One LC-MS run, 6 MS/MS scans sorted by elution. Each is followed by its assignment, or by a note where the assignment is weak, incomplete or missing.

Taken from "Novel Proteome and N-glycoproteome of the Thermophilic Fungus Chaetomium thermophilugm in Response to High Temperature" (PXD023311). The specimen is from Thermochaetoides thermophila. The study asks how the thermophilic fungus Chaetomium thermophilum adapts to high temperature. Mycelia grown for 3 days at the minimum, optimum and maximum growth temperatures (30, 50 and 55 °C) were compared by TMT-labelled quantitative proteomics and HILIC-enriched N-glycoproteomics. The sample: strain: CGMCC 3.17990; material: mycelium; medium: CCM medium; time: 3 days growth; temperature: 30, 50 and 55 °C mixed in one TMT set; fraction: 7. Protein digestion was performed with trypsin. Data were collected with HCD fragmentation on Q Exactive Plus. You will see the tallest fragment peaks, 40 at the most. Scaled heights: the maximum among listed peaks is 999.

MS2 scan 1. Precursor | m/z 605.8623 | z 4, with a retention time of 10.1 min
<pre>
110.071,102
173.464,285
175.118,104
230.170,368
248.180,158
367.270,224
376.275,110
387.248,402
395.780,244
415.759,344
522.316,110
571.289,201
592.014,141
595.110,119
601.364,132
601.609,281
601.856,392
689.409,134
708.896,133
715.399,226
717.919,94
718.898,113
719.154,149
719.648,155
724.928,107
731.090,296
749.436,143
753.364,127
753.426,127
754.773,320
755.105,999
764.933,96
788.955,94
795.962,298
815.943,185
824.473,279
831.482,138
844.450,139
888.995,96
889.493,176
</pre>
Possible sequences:
* [+229.1629]-K[+229.1629]ADAAASTQNVD[+57.0215]K[+229.1629]K[+229.1629], possible
* [+229.1629]-K[+229.1629]AD[+57.0215]AAASTQNVDK[+229.1629]K[+229.1629], unlikely
Peak identities, assuming the first: 376.275 y1, 367.270 y2(2+), 717.919 y8(2+), 788.955 y10(2+), 824.473 y11(2+), 387.248 b3(2+), 708.896 b10(2+), 844.450 b12(2+), 601.364 precursor-18(4+), 601.609 precursor-17(4+), 230.170 whole tag, 601.856 precursor-17(4+) iso1

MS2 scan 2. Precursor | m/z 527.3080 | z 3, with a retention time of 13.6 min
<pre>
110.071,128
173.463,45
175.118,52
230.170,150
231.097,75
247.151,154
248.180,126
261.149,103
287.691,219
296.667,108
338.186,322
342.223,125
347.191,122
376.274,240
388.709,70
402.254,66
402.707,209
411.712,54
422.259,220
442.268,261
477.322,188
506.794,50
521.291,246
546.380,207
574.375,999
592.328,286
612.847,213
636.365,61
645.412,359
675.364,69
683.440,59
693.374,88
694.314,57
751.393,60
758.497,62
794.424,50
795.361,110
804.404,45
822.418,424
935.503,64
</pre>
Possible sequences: no confident match

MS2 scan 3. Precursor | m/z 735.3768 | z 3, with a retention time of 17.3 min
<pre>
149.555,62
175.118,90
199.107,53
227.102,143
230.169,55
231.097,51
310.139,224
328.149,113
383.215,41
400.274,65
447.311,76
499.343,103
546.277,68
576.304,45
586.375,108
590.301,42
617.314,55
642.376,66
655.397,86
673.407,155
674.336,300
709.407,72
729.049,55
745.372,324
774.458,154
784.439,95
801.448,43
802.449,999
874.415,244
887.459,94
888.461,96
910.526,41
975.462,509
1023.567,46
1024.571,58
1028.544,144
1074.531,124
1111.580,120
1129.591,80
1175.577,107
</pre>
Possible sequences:
* [+229.1629]-GLVSSEPETVTEAGAYAHR isolated at M+1, confident
Modifications: a TMT 6/10/11-plex tag on the N-terminus; Intensity explained: 85%; Protein match: COP9 signalosome complex subunit 4 (CTHT_0003680, G0RZP3); Residues: 73-91; Organism: Chaetomium thermophilum; Order not fixed by the main ion series: G1-L2, P7-E8, A17-H18
Peak identities: 175.118 y1, 383.215 y3, 546.277 y4, 617.314 y5, 674.336 y6, 745.372 y7, 874.415 y8, 975.462 y9, 1074.531 y10, 1175.577 y11, 400.274 b2, 499.343 b3, 586.375 b4, 673.407 b5, 802.449 b6, 1028.544 b8, 1129.591 b9, 655.397 b5-18, 784.439 b6-18, 1111.580 b9-18, 774.458 a6, 199.107 EP-28 internal, 227.102 EP internal, 231.097 ET internal, 310.139 PET-18 internal, 328.149 PET internal, 230.169 whole tag

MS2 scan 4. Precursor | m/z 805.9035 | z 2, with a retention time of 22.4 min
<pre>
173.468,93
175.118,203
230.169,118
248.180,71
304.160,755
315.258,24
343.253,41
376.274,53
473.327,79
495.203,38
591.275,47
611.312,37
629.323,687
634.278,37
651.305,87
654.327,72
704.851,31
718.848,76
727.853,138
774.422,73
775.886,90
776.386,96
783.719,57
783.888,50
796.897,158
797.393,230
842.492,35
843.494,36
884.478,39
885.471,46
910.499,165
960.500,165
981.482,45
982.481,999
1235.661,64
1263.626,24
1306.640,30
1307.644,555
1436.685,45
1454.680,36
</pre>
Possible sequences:
* [+229.1629]-IMNVTGDPIDER + a sodium ion in place of a proton (+21.982 Da) (site open), possible
Peak identities: 175.118 y1, 304.160 y2, 629.323 y5, 343.253 b1, 982.481 b7, 1307.644 b10, 1436.685 b11, 611.312 y5-18, 315.258 a1, 796.897 precursor-18(2+), 797.393 precursor-17(2+), 230.169 whole tag

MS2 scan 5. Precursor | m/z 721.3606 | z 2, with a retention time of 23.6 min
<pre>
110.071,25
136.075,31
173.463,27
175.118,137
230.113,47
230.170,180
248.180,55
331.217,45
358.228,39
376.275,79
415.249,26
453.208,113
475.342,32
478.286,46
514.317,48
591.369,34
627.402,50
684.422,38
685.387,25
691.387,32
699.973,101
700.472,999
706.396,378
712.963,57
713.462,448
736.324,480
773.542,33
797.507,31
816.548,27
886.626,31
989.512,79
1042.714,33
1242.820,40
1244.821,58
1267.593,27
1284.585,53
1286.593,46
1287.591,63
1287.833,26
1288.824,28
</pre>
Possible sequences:
* [+229.1629]-TFIDPADYDR, confident
Modifications: a TMT 6/10/11-plex tag on the N-terminus; Intensity explained: 37%; Protein match: Aconitate hydratase, mitochondrial (CTHT_0048840, G0SB45); Residues: 692-701; Organism: Chaetomium thermophilum; Order not fixed by the main ion series: P5-D7, Y8-D9
Peak identities: 175.118 y1, 453.208 y3, 736.324 y6, 331.217 b1, 478.286 b2, 591.369 b3, 706.396 b4, 989.512 b7, 1267.593 b9, 136.075 immonium Y, 230.170 whole tag

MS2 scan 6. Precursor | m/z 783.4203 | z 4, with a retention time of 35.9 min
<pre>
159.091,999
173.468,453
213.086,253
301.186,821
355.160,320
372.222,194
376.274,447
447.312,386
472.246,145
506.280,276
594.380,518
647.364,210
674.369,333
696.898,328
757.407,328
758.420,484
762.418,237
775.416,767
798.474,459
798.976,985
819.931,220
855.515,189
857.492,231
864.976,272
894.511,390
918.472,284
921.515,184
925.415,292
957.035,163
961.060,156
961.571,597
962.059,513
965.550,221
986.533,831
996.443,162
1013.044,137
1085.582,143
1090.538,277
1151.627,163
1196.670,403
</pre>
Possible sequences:
* [+229.1629]-FEPATWEQALTEIAH[+57.0215]AYQTLAPK[+229.1629], unlikely
* [+229.1629]-FEPATWEQALTE[+57.0215]IAHAYQTLAPK[+229.1629], unlikely
Peak identities, assuming the first: 376.274 y1, 864.976 y13(2+), 921.515 y14(2+), 957.035 y15(2+), 1085.582 y17(2+), 506.280 b2, 674.369 b4, 775.416 b5, 1090.538 b7, 757.407 b5-18, 159.091 immonium W